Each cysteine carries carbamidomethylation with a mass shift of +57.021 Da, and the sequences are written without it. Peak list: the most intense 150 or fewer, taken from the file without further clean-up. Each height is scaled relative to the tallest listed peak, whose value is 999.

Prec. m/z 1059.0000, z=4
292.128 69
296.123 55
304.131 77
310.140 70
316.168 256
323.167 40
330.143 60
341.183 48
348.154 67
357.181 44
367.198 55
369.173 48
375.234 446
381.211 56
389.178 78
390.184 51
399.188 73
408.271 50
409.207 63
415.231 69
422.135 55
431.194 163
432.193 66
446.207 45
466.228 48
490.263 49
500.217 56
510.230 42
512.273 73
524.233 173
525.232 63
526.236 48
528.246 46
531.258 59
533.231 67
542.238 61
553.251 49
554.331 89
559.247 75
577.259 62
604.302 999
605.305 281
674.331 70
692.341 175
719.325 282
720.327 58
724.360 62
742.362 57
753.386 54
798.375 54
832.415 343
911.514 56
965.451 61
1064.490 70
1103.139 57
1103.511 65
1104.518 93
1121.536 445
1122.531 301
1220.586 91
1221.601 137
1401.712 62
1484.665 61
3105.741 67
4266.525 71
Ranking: {"MALFQTPSYTQ[Deamidated]PYQGSSVTLSTEAFLYVGTMLDGGDLSR": 0.35, "MALFQTPSYTQPYQ[Deamidated]GSSVTLSTEAFLYVGTMLDGGDLSR": 0.30, "MALFQTPSYTQPYQGSSVTLSTEAFLYVGTMLDGGDLSR picked at isotope +1": 0.25}
Protein match: Uromodulin (UMOD, P07911)
Neutral mass: 4231.971 Da
Fragment matches, assuming the first: 292.128 = YQ internal | 316.168 = b3 | 330.143 = PSY-H2O internal | 348.154 = PSY internal | 375.234 = y3 | 389.178 = PYQ internal | 490.263 = y4 | 524.233 = y10-NH3^2 | 533.231 = PYQGS internal | 604.302 = y6 | 605.305 = y6 isotope | 674.331 = b6-H2O | 692.341 = b6 | 719.325 = y7 | 720.327 = y7 isotope | 832.415 = y8 | 1064.490 = y10 | 1103.511 = y11-H2O | 1121.536 = y11 | 1122.531 = y11 isotope | 1220.586 = y12

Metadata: Sample origin: Homo sapiens. Cleavage enzyme: trypsin. Ion dissociation was performed by HCD.